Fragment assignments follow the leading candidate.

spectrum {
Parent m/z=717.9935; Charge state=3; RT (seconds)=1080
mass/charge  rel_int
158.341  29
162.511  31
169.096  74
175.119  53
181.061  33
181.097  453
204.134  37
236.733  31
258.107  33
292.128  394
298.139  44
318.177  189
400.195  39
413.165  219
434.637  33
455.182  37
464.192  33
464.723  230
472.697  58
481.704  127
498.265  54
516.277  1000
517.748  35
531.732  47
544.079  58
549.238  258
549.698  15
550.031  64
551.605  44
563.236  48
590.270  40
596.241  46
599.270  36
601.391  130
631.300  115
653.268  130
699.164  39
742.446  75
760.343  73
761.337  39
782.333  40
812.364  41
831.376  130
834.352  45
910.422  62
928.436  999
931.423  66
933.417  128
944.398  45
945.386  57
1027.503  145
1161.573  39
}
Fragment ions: 169.096 -> int. PA, 204.134 -> y2, 258.107 -> int. QE, 292.128 -> b2, 298.139 -> int. PAE, 318.177 -> y4, 400.195 -> int. HYV, 413.165 -> int. PAED, 464.723 -> y10^2, 472.697 -> b7-18^2, 481.704 -> b7^2, 498.265 -> y6-18, 516.277 -> y6, 563.236 -> b8^2, 631.300 -> y7, 760.343 -> y8, 761.337 -> b12^2, 831.376 -> y9, 910.422 -> y10-18, 928.436 -> y10, 944.398 -> b7-18, 945.386 -> b7-17, 1027.503 -> y11
ID: YQEEM(+15.99)KHYVPAEDPTGGGK (confidence 99%)
PTMs: oxidation on M5 | Formula: C93H138N24O33S | Error: +0.4 ppm | Backbone bonds with an ion: 10 of 18 | Protein: HMG box domain-containing protein (PTTT1_LOCUS4182, A0A8J9TDQ7) | Order not fixed by the main ion series: Y1-Q2, E3-H7, P14-T15, G18-K19

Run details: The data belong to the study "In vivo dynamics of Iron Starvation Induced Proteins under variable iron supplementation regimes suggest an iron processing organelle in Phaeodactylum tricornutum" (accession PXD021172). The sample is from Phaeodactylum tricornutum. Recorded for this sample: material: cells. Digestion protease: trypsin. Note that the instrument was Q Exactive Plus.